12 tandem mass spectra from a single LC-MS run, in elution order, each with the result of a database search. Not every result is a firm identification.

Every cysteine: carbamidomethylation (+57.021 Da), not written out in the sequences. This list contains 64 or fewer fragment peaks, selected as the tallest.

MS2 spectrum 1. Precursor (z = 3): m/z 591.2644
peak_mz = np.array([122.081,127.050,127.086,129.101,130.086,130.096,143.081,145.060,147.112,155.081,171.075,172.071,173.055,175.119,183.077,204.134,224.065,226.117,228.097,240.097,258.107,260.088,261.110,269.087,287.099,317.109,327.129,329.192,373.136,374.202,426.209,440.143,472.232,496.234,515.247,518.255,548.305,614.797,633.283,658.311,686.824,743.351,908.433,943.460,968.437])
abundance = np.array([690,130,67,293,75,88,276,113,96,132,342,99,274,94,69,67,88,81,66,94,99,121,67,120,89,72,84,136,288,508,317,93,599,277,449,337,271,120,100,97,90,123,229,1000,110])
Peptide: DGNP(ox)GSDGLPGRDGSP(ox)GGK (confidence 75%)
Assignments: 147.112 is y1; 204.134 is y2; 374.202 is y4; 518.255 is y6; 633.283 is y7; 943.460 is y10; 472.232 is y10(2+); 614.797 is y13(2+); 658.311 is y14(2+); 686.824 is y15(2+); 743.351 is y16(2+); 173.055 is b2; 287.099 is b3; 129.101 is y1-H2O; 130.086 is y1-NH3; 269.087 is b3-H2O; 440.143 is b5-NH3; 145.060 is a2; 127.086 is internal PG-CO; 143.081 is internal P(ox)G-CO; 155.081 is internal PG; 171.075 is internal P(ox)G; 172.071 is internal GN; 228.097 is internal NP(ox); 240.097 is internal P(ox)GS-H2O; 258.107 is internal P(ox)GS; 260.088 is internal GSD; 317.109 is internal GSDG; 373.136 is internal P(ox)GSD; 426.209 is internal PGRD

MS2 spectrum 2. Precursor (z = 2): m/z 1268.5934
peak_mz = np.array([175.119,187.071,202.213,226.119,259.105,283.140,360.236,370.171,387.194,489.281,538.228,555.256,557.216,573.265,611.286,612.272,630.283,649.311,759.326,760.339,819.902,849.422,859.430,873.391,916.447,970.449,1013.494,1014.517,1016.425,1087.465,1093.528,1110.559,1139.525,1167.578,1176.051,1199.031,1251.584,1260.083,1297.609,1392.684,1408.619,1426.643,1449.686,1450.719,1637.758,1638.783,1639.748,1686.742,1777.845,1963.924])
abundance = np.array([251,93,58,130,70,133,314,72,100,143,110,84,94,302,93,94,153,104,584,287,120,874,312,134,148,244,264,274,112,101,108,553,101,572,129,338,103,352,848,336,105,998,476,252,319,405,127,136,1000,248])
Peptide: GESGNKGEP(ox)GSAGPQGPPGPSGEEGKR (confidence 40%)
Assignments: 175.119 is y1; 360.236 is y3; 489.281 is y4; 859.430 is y8; 916.447 is y9; 1013.494 is y10; 1110.559 is y11; 1167.578 is y12; 1392.684 is y14; 1449.686 is y15; 1777.845 is y19; 1963.924 is y21; 187.071 is b2; 573.265 is b6; 630.283 is b7; 759.326 is b8; 1016.425 is b11; 1087.465 is b12; 1426.643 is b16; 1093.528 is y11-NH3; 555.256 is b6-H2O; 612.272 is b7-H2O; 1408.619 is b16-H2O; 1260.083 is parent-NH3(2+); 226.119 is internal PQ; 259.105 is internal SGN; 283.140 is internal GPQ

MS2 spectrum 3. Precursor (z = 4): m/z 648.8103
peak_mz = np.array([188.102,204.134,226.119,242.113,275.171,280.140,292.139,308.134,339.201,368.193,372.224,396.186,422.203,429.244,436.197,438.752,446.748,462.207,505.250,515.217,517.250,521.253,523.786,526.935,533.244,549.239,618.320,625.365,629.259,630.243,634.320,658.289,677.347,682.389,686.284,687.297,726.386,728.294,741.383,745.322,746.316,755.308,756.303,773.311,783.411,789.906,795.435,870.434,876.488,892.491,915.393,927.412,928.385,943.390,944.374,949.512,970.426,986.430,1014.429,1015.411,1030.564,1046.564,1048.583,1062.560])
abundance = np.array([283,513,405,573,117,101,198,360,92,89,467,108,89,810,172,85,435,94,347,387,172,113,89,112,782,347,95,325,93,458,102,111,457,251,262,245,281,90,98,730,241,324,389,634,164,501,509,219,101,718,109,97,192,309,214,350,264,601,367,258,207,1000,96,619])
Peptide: GDRGENGSP(ox)GAPGAP(ox)GHPGPP(ox)GPVGPAGK (confidence 55%); alternatively GDRGENGSP(ox)GAPGAPGHP(ox)GPP(ox)GPVGPAGK (confidence 15%)
Localization is not certain.
Assignments for the leading candidate: 204.134 is y2; 275.171 is y3; 372.224 is y4; 429.244 is y5; 625.365 is y7; 682.389 is y8; 795.435 is y9; 892.491 is y10; 446.748 is y10(2+); 949.512 is y11; 1046.564 is y12; 523.786 is y12(2+); 677.347 is y15(2+); 741.383 is y17(2+); 789.906 is y18(2+); 526.935 is y18(3+); 515.217 is b5; 629.259 is b6; 686.284 is b7; 773.311 is b8; 943.390 is b10; 1014.429 is b11; 755.308 is b8-H2O; 756.303 is b8-NH3; 658.289 is a7; 745.322 is a8; 915.393 is a10; 986.430 is a11; 226.119 is internal GAP; 242.113 is internal P(ox)GA; 292.139 is internal GHP; 308.134 is internal P(ox)GH; 396.186 is internal P(ox)GAPG; 422.203 is internal PGPP(ox)G; 462.207 is internal P(ox)GHPG; 533.244 is internal PGAP(ox)GH

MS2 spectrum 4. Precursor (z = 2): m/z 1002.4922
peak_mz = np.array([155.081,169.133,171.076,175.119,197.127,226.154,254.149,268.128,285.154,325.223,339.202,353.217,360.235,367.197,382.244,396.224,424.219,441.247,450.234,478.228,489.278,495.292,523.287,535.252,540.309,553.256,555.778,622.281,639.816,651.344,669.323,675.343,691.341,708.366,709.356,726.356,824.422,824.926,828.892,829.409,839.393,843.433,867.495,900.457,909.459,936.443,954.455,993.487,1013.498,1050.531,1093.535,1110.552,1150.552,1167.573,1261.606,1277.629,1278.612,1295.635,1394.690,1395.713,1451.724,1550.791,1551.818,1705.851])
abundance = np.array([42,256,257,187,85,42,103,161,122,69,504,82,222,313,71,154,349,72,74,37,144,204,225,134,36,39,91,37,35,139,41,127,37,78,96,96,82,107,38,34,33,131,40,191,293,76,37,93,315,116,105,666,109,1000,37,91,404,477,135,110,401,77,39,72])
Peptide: GEP(ox)GPVGVQGPP(ox)GPAGEEGKR (confidence 75%)
Assignments: 175.119 is y1; 360.235 is y3; 489.278 is y4; 675.343 is y6; 843.433 is y8; 900.457 is y9; 1013.498 is y10; 1110.552 is y11; 555.778 is y11(2+); 1167.573 is y12; 1295.635 is y13; 1394.690 is y14; 1451.724 is y15; 726.356 is y15(2+); 1550.791 is y16; 824.422 is y17(2+); 909.459 is y19(2+); 553.256 is b6; 709.356 is b8; 1093.535 is y11-NH3; 1150.552 is y12-NH3; 1277.629 is y13-H2O; 1278.612 is y13-NH3; 639.816 is y13-NH3(2+); 535.252 is b6-H2O; 691.341 is b8-H2O; 993.487 is parent-H2O(2+); 155.081 is internal GP; 169.133 is internal PV-CO; 171.076 is internal P(ox)G; 197.127 is internal PV; 254.149 is internal GPV; 268.128 is internal P(ox)GP; 285.154 is internal GVQ; 353.217 is internal PVGV; 367.197 is internal P(ox)GPV; 424.219 is internal P(ox)GPVG; 523.287 is internal P(ox)GPVGV; 824.926 is y17(2+) iso1

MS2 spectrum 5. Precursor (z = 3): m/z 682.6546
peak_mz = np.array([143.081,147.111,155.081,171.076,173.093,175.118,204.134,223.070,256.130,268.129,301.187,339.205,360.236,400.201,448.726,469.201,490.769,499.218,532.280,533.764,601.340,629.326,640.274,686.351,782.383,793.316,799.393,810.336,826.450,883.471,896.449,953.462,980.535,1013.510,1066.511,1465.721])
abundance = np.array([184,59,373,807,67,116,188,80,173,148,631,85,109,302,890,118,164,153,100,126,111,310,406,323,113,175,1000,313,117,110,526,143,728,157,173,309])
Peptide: GLP(ox)GPP(ox)GSNGNP(ox)GPP(ox)GPSGSPGK (confidence 35%)
Assignments: 147.111 is y1; 204.134 is y2; 301.187 is y3; 532.280 is y6; 629.326 is y7; 686.351 is y8; 799.393 is y9; 400.201 is y9(2+); 896.449 is y10; 448.726 is y10(2+); 953.462 is y11; 1066.511 is y12; 533.764 is y12(2+); 782.383 is y9-NH3; 143.081 is internal P(ox)G-CO; 155.081 is internal GP; 171.076 is internal P(ox)G; 268.129 is internal P(ox)GP; 469.201 is internal PP(ox)GSN; 499.218 is internal P(ox)GPSGS

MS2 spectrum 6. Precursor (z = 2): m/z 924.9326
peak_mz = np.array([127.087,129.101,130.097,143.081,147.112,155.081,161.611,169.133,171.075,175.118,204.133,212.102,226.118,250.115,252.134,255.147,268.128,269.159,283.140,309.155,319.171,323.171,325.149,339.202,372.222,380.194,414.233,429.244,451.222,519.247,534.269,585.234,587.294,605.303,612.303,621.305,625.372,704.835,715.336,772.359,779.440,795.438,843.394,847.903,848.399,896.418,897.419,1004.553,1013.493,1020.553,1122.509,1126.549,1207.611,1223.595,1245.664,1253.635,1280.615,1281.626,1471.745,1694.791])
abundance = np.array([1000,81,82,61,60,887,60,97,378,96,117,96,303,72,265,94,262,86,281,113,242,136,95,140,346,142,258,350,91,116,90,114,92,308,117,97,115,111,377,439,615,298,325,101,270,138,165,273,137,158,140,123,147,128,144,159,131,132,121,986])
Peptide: GPP(ox)GPM(ox)GPP(ox)GLAGPP(ox)GESGR (confidence 50%); alternatively GPP(ox)GP(ox)MGPP(ox)GLAGPP(ox)GESGR (confidence 15%)
Localization is not certain.
Assignments for the leading candidate: 175.118 is y1; 319.171 is y3; 715.336 is y7; 772.359 is y8; 843.394 is y9; 1013.493 is y11; 1126.549 is y12; 1223.595 is y13; 612.303 is y13(2+); 1280.615 is y14; 1694.791 is y18; 847.903 is y18(2+); 896.418 is y19(2+); 155.081 is b2; 268.128 is b3; 325.149 is b4; 250.115 is b3-H2O; 127.087 is a2; 143.081 is internal P(ox)G-CO; 171.075 is internal P(ox)G; 226.118 is internal AGP; 339.202 is internal LAGP; 1281.626 is y14 iso1

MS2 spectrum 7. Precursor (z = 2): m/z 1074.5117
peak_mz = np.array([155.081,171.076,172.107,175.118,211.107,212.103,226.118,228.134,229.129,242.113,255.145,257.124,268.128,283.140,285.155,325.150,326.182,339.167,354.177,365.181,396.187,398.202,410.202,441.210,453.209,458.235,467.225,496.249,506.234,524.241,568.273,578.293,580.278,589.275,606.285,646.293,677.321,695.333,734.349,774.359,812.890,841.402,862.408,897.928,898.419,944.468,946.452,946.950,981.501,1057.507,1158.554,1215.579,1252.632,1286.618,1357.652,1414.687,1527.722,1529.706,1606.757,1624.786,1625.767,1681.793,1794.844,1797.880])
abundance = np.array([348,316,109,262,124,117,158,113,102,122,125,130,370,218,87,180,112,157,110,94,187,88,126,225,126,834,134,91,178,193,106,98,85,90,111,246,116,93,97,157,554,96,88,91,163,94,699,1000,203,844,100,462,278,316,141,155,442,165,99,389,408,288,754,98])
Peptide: GAAGPP(ox)GPP(ox)GAAGTP(ox)GLQGMPGER (confidence 90%)
Modifications: oxidation on P6, oxidation on P9 and oxidation on P15; Source protein: Collagen alpha-1(III) chain (COL3A1, P02461); Residues: 708-731; Residues the ladder does not order: G1-G4, G16-L17, P21-E23
Assignments: 175.118 is y1; 458.235 is y4; 589.275 is y5; 646.293 is y6; 774.359 is y7; 944.468 is y9; 1057.507 is y10; 1158.554 is y11; 1215.579 is y12; 1286.618 is y13; 1357.652 is y14; 1414.687 is y15; 1527.722 is y16; 1624.786 is y17; 812.890 is y17(2+); 1681.793 is y18; 841.402 is y18(2+); 1794.844 is y19; 897.928 is y19(2+); 946.452 is y20(2+); 257.124 is b4; 354.177 is b5; 467.225 is b6; 524.241 is b7; 734.349 is b9; 862.408 is b11; 441.210 is y4-NH3; 1606.757 is y17-H2O; 506.234 is b7-H2O; 172.107 is a3; 229.129 is a4; 326.182 is a5; 496.249 is a7; 155.081 is internal GP; 171.076 is internal P(ox)G; 211.107 is internal PP(ox); 226.118 is internal AGP; 242.113 is internal P(ox)GA; 268.128 is internal GPP(ox); 325.150 is internal GPP(ox)G; 339.167 is internal AGPP(ox); 365.181 is internal PP(ox)GP; 410.202 is internal PP(ox)GAA; 946.950 is y20(2+) iso1

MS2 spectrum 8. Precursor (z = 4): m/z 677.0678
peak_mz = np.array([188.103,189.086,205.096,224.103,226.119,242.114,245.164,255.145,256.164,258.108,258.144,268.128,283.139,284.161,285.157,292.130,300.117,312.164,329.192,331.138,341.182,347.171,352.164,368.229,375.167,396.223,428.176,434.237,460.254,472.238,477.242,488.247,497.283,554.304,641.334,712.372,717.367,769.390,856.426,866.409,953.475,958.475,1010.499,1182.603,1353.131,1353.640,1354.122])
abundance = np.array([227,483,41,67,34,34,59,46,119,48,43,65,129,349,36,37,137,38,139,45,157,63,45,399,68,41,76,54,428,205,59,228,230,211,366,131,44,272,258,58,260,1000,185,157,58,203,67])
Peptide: GFSGLQGPP(ox)GPP(ox)GSP(ox)GEQGPSGASGPAGPR (confidence 30%)
Assignments: 329.192 is y3; 497.283 is y5; 554.304 is y6; 641.334 is y7; 712.372 is y8; 769.390 is y9; 856.426 is y10; 953.475 is y11; 477.242 is y11(2+); 1010.499 is y12; 205.096 is b2; 292.130 is b3; 255.145 is y2-NH3; 312.164 is y3-NH3; 331.138 is b4-H2O; 1353.131 is parent(2+); 224.103 is internal GPS-H2O; 226.119 is internal GPA; 242.114 is internal GPS; 258.108 is internal P(ox)GS; 258.144 is internal SGL; 268.128 is internal GPP(ox); 283.139 is internal QGP; 300.117 is internal P(ox)GE; 396.223 is internal LQGP; 428.176 is internal P(ox)GEQ

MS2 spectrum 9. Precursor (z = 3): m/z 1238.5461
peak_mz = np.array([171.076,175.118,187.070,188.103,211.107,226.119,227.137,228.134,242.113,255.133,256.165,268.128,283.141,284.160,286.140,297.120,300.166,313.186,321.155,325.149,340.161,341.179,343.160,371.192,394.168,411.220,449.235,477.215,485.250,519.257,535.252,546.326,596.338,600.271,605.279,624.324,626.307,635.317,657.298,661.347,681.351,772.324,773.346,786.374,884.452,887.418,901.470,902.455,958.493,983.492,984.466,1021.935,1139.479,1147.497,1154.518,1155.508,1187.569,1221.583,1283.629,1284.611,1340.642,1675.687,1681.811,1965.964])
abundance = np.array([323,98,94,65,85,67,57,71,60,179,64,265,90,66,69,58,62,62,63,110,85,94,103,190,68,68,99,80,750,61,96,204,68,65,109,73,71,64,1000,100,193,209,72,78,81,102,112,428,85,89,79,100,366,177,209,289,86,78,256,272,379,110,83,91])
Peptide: GPQGHQGPAGPP(ox)GPP(ox)GPP(ox)GPPGVSGGGYDFGYDGDFYR (confidence 15%); alternatively GPQGHQGPAGPP(ox)GPP(ox)GPPGPP(ox)GVSGGGYDFGYDGDFYR (confidence 15%)
Localization is not certain.
Assignments for the leading candidate: 175.118 is y1; 485.250 is y3; 600.271 is y4; 657.298 is y5; 772.324 is y6; 1139.479 is y9; 283.141 is b3; 340.161 is b4; 477.215 is b5; 605.279 is b6; 887.418 is b10; 984.466 is b11; 1154.518 is b13; 321.155 is y2-NH3; 226.119 is internal GPA; 268.128 is internal GPP(ox); 325.149 is internal GPP(ox)G; 341.179 is internal PGVS; 519.257 is internal PP(ox)GPPG; 535.252 is internal PP(ox)GPP(ox)G

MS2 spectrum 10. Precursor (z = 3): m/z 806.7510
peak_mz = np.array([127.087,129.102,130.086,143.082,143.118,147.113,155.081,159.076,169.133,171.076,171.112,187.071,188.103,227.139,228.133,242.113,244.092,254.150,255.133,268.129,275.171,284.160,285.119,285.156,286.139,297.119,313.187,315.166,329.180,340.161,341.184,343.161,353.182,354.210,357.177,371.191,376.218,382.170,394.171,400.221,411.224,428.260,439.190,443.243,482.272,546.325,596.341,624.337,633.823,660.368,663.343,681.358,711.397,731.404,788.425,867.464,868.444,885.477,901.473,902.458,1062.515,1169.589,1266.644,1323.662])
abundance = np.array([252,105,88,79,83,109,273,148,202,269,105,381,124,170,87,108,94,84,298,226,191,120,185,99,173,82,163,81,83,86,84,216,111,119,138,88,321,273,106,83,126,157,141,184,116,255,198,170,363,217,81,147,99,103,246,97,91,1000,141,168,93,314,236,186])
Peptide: GEVGLP(ox)GLSGP(ox)VGPP(ox)GNPGANGLTGAK (confidence 35%)
Assignments: 147.113 is y1; 275.171 is y3; 376.218 is y4; 546.325 is y6; 660.368 is y7; 731.404 is y8; 788.425 is y9; 885.477 is y10; 443.243 is y10(2+); 1169.589 is y13; 1266.644 is y14; 633.823 is y14(2+); 1323.662 is y15; 187.071 is b2; 286.139 is b3; 343.161 is b4; 129.102 is y1-H2O; 130.086 is y1-NH3; 867.464 is y10-H2O; 868.444 is y10-NH3; 268.129 is b3-H2O; 159.076 is a2; 315.166 is a4; 127.087 is internal GP-CO; 143.082 is internal P(ox)G-CO; 143.118 is internal GL-CO; 155.081 is internal GP; 171.076 is internal P(ox)G; 171.112 is internal GL; 227.139 is internal LP(ox); 254.150 is internal VGP; 284.160 is internal GLP(ox); 285.119 is internal P(ox)GN; 285.156 is internal NGL; 329.180 is internal GLTG; 340.161 is internal NPGA; 341.184 is internal GLP(ox)G; 357.177 is internal SGP(ox)V; 371.191 is internal P(ox)GLS; 382.170 is internal PP(ox)GN; 439.190 is internal P(ox)GNPG

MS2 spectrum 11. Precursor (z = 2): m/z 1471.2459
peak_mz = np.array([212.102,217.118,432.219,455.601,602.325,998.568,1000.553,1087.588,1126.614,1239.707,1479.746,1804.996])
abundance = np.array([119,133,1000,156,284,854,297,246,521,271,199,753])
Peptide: GPSGEAGTAGPPGTP(ox)GPQGLLGAP(ox)GILGLP(ox)GSR (confidence 35%)
Assignments: 432.219 is y4; 602.325 is y6; 998.568 is y10; 1126.614 is y12; 1239.707 is y13; 1804.996 is y19

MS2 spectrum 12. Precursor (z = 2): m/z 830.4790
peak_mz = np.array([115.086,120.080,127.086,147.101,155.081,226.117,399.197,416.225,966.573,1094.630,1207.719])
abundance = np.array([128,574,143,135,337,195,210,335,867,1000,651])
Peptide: GPQGLLGAPGILGLPGSR (confidence 90%)
Modifications: none; Source protein: Collagen alpha-2(I) chain (COL1A2, P08123); Residues: 862-879; Residues the ladder does not order: G1-P2, Q3-L5, G7-A8, P9-L14, P15-R18
Assignments: 416.225 is y4; 966.573 is y10; 1094.630 is y12; 1207.719 is y13; 155.081 is b2; 399.197 is y4-NH3; 127.086 is a2; 226.117 is internal PQ

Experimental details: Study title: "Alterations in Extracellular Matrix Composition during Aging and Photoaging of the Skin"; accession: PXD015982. The sample comes from Homo sapiens. The study examines how intrinsic aging and photoaging change the proteomic composition of the human dermal extracellular matrix. Skin from six donors in two groups (likely young and aged) was sampled at the hip, the inner arm (sun-protected) and the forearm (sun-exposed). Each sample was split into sequential cellular, soluble ECM and insoluble ECM fractions, which were analysed separately. Recorded for this sample: material: skin, forearm (sun-exposed); extract: insoluble ECM fraction (CNBr digest). The protease here was trypsin. Source instrument: LTQ Orbitrap Velos.